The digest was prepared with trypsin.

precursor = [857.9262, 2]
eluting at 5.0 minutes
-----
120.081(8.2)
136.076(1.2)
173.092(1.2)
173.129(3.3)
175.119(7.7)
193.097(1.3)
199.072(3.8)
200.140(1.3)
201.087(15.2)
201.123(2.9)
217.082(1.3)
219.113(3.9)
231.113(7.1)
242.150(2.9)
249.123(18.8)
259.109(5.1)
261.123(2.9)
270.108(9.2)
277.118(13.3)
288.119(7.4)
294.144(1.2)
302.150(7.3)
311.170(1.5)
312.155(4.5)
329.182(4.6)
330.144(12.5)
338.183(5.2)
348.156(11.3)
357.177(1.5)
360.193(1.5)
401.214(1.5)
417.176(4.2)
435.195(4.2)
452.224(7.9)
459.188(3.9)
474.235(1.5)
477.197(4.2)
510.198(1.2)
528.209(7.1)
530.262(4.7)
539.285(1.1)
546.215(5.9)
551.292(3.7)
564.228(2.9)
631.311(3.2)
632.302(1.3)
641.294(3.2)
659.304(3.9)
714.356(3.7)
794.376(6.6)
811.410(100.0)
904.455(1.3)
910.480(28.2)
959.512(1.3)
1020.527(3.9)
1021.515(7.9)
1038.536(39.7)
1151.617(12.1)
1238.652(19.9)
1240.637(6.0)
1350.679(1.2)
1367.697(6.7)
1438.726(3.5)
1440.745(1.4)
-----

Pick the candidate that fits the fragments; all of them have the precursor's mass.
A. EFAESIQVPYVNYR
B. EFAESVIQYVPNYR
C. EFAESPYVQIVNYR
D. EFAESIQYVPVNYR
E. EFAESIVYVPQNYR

A. The b and y ions that match come to 16 for A, 13 for B, 12 for C, 14 for D and 12 for E.

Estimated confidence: very strong, 99%
Explained peaks:
m/z 811.41: y6
m/z 1038.54: y8
m/z 910.48: y7
m/z 1238.65: y10
m/z 249.12: a2
m/z 201.09: internal AE
m/z 277.12: b2
m/z 330.14: b3-H2O
m/z 1151.62: y9
m/z 348.16: b3
m/z 270.11: internal AES-H2O
m/z 120.08: Imm-F
m/z 1021.52: y8-NH3
m/z 452.22: y3
m/z 175.12: y1
m/z 288.12: internal AES
m/z 1367.70: y11
m/z 794.38: y6-NH3
m/z 546.22: b5-H2O
m/z 338.18: y2
m/z 259.11: b2-H2O
m/z 329.18: internal SIQ
m/z 435.20: y3-NH3
m/z 477.20: b4
m/z 459.19: b4-H2O
m/z 659.30: b6-H2O
m/z 219.11: internal FA
m/z 199.07: internal ES-H2O
m/z 551.29: y4
m/z 714.36: y5
m/z 1438.73: y12
m/z 173.13: internal SI-CO
m/z 242.15: internal IQ
m/z 201.12: internal SI
m/z 261.12: internal PY
m/z 564.23: b5
m/z 474.24: internal PYVN
m/z 311.17: internal SIQ-H2O
m/z 360.19: internal VPY
m/z 217.08: internal ES
m/z 173.09: internal AE-CO
m/z 136.08: Imm-Y
m/z 1350.68: y11-NH3